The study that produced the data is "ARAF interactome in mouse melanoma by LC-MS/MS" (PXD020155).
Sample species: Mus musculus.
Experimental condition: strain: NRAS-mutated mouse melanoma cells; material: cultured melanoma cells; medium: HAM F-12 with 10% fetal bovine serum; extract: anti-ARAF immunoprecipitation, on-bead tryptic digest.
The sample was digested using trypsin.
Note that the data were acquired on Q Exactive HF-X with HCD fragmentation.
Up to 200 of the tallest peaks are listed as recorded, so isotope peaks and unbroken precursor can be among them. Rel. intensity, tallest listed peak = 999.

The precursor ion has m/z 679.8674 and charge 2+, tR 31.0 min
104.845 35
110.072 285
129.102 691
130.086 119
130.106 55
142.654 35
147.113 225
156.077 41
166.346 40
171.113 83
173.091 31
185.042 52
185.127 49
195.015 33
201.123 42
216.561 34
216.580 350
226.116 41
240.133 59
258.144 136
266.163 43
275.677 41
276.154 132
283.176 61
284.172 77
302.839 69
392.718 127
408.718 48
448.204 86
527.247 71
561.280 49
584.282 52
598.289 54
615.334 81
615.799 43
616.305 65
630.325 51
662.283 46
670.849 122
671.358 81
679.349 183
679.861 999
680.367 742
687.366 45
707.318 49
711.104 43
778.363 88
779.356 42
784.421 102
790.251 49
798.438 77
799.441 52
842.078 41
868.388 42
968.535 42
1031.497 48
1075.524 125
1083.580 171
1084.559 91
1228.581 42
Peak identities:
y1-H2O 129.10
y1-NH3 130.09
y1-H2O+i 130.11
y1 147.11
b2 185.13
y2-H2O 258.14
y2 276.15
y4 448.20
y5 561.28
b11-NH3²⁺ 598.29
prec-H2O²⁺ 670.85
prec²⁺ 679.86
prec²⁺+i 680.37
b7 798.44
b7+i 799.44
b9 968.54
b10 1083.58
Top candidate: ALIRSQELGDEK
P(correct): 99%
Alternatives: none close
Molecular formula: C57H99N17O21 | Theoretical neutral mass: 1357.7201 Da | Explained intensity: 55% | Precursor neutral mass: 1357.720 Da